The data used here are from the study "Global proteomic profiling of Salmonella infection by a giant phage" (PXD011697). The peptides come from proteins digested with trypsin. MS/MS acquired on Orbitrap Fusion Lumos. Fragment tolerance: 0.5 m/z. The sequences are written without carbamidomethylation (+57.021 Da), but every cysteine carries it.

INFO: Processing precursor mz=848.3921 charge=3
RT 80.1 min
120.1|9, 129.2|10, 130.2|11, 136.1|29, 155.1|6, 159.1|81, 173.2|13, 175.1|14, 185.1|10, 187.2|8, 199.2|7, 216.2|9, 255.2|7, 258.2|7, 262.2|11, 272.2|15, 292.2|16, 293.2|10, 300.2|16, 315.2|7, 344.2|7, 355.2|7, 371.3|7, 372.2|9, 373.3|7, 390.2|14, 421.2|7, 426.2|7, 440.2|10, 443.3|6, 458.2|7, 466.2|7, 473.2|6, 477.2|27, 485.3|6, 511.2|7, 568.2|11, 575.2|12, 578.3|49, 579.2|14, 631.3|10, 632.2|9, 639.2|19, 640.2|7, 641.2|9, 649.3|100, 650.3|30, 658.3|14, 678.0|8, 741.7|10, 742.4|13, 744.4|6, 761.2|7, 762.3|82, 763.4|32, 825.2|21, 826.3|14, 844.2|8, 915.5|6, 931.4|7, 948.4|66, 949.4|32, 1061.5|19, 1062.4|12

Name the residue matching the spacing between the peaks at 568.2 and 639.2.
Observed difference: 71.0. Matching residue: alanine (A). Residue mass: 71.0.

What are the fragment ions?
{"649.3": "y6+", "762.3": "y7+", "159.1": "Imm-W", "948.4": "y8+", "578.3": "y5+", "763.4": "y7+ iso1", "949.4": "y8+ iso1", "650.3": "y6+ iso1", "136.1": "Imm-Y", "477.2": "y4+", "825.2": "b7+", "639.2": "b6+", "1061.5": "y9+", "292.2": "b3+", "390.2": "y3+", "826.3": "b7+ iso1", "175.1": "y1+", "579.2": "y5+ iso1", "1062.4": "y9+ iso1", "262.2": "y2+", "568.2": "b5+", "741.7": "b13++", "631.3": "y6-H2O+", "372.2": "y3-H2O+", "421.2": "b4+", "931.4": "y8-NH3+", "744.4": "y7-H2O+"}

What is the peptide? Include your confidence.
{"GAYEM(ox)AWSQQENALWLATSQSR": "99%"}

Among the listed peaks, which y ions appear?
y1, y2, y3, y4, y5, y6, y7, y8 and y9.

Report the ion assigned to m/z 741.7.
That peak, m/z 741.7, is b13++: the first 13 residues (GAYEMAWSQQENA), charge 2+.

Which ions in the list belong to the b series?
b3, b4, b5, b6, b7 and b13.

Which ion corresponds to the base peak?
The ion y6+ accounts for m/z 649.3: the last 6 residues (ATSQSR), charge 1+.